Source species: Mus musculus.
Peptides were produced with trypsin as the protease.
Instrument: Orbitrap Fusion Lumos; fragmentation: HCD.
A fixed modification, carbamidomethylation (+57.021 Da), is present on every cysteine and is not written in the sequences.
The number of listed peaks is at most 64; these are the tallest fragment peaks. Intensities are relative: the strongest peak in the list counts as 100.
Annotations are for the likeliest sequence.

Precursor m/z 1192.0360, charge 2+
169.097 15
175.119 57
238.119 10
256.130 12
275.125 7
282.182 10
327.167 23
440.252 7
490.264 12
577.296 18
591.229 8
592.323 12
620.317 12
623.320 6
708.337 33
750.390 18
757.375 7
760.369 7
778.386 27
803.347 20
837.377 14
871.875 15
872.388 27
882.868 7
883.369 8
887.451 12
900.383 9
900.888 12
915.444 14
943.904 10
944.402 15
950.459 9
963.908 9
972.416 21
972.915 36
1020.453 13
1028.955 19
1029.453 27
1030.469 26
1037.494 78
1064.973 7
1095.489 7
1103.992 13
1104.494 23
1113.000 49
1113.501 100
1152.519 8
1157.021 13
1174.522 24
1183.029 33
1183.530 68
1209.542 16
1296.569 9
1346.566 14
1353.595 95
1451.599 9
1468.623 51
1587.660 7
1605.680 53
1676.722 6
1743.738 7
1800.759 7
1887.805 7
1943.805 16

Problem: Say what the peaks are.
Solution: 169.097 is int PA; 175.119 is y1; 238.119 is b3-H2O; 256.130 is b3; 275.125 is int HH; 282.182 is int PAL; 327.167 is b4; 440.252 is b5; 490.264 is y4; 577.296 is y5; 623.320 is b8-H2O; 708.337 is y6; 750.390 is a9; 760.369 is b9-H2O; 778.386 is b9; 803.347 is y15^2; 837.377 is y7; 871.875 is y16^2; 887.451 is a10; 900.383 is y17^2; 900.888 is y17^2+i; 915.444 is b10; 943.904 is y18^2; 944.402 is y18^2+i; 950.459 is y8; 963.908 is y19-NH3^2; 972.416 is y19^2; 972.915 is y19^2+i; 1028.955 is y20^2; 1029.453 is y20^2+i; 1030.469 is b11; 1037.494 is y9; 1103.992 is y22-H2O^2; 1104.494 is y22-NH3^2; 1113.000 is y22^2; 1113.501 is y22^2+i; 1152.519 is y10; 1174.522 is b13; 1183.029 is precursor-H2O^2; 1183.530 is precursor-NH3^2; 1209.542 is y11; 1296.569 is y12; 1346.566 is b15; 1353.595 is y13; 1451.599 is y14-NH3; 1468.623 is y14; 1587.660 is y15-H2O; 1605.680 is y15; 1943.805 is y19

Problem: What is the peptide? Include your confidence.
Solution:
#1 ASPALGSGHHDGSGDSLEMSSLDR, probability 0.99

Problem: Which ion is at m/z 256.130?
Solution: m/z: 256.130 | Ion: b3 | Description: the first 3 residues (ASP), charge 1+

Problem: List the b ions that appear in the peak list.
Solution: b3, b4, b5, b9, b10, b11, b13 and b15.

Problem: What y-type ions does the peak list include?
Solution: y1, y4, y5, y6, y7, y8, y9, y10, y11, y12, y13, y14, y15, y16, y17, y18, y19, y20 and y22.